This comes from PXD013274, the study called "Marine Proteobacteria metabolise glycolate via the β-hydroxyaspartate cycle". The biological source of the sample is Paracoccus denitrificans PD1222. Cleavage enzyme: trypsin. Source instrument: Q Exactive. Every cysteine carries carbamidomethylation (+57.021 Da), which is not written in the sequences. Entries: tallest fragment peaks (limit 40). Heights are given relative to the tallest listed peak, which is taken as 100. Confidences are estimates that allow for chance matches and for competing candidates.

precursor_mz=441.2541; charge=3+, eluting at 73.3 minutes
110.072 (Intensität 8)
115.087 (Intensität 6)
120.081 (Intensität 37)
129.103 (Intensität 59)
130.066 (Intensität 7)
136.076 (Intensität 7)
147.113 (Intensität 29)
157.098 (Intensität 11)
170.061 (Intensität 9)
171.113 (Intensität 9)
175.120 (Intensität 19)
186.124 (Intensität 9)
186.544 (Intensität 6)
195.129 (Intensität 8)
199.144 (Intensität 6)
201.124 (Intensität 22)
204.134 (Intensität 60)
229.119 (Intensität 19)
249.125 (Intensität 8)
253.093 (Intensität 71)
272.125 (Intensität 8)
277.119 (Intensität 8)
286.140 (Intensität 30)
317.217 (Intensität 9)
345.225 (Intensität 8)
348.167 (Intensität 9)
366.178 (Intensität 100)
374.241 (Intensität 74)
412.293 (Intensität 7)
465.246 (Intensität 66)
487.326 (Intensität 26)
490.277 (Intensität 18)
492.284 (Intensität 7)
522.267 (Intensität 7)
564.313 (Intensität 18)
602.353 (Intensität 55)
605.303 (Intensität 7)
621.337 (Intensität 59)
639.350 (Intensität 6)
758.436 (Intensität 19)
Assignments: 110.072 Imm-H, 129.103 y1-18, 147.113 y1, 157.098 internal VG, 171.113 internal LG, 186.124 y2-18, 199.144 internal VV, 201.124 internal DL-28, 204.134 y2, 229.119 internal DL, 253.093 b2, 272.125 internal GVD, 286.140 internal DLG, 317.217 y3, 348.167 b3-18, 366.178 b3, 374.241 y4, 465.246 b4, 487.326 y5, 564.313 b5, 602.353 y6, 621.337 b6, 758.436 y8
Top candidate: DHLVVGVDLGLGK
Confidence: 99%
Alternative assignments: nothing close
Explained intensity: 82%; Backbone bonds with an ion: 11 of 12; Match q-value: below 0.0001; Measured neutral mass: 1320.740 Da